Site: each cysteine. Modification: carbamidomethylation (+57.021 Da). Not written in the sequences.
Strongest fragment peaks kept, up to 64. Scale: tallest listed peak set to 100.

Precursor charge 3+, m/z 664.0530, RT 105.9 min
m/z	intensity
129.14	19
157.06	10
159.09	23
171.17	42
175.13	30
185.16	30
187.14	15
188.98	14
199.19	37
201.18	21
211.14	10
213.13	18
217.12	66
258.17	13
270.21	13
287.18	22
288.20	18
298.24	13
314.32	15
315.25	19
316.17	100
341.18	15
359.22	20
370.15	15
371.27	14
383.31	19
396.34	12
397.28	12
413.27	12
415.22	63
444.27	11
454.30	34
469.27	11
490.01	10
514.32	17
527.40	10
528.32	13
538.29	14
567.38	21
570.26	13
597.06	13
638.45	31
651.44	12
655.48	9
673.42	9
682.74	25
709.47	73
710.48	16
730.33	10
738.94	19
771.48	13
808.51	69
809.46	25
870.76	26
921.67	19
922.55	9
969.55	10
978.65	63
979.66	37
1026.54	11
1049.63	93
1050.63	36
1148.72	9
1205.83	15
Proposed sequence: TDVVVIGTGVAGLVAALAAHR
Assignment confidence: 0.99
Other possibilities: nothing close
Mods: none
Chemical formula: C88H152N26O26
Calculated mass: 1989.1371 Da
Precursor mass error: +0.0 ppm
Protein match: L-aspartate oxidase (nadB, A0QX76)
Taxon: Mycolicibacterium smegmatis
Annotation: [(175.13, "y1 +R"), (383.31, "y3 +AH"), (454.30, "y4 +A"), (567.38, "y5 +L"), (638.45, "y6 +A"), (709.47, "y7 +A"), (808.51, "y8 +V"), (921.67, "y9 +L"), (978.65, "y10 +G"), (490.01, "y10^2+"), (1049.63, "y11 +A"), (1148.72, "y12 +V"), (1205.83, "y13 +G"), (682.74, "y15^2+ +GT"), (738.94, "y16^2+ +I"), (217.12, "b2 +TD"), (316.17, "b3 +V"), (415.22, "b4 +V"), (514.32, "b5 +V"), (673.42, "y15-H2O^2+"), (298.24, "b3-H2O"), (710.48, "y7 iso1"), (809.46, "y8 iso1"), (922.55, "y9 iso1"), (979.66, "y10 iso1"), (1050.63, "y11 iso1")]

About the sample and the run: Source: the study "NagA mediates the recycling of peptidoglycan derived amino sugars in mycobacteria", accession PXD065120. This one is from Mycolicibacterium smegmatis. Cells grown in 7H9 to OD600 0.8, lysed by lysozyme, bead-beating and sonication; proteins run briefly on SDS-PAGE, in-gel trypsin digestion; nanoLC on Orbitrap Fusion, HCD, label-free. Conditions of this sample: material: whole cells; medium: Middlebrook 7H9; time: mid-exponential phase (OD600 0.8); genotype: wild type. Proteolytic enzyme: trypsin. The instrument used was Orbitrap Fusion. Expect fragment mass errors of up to 0.5 m/z.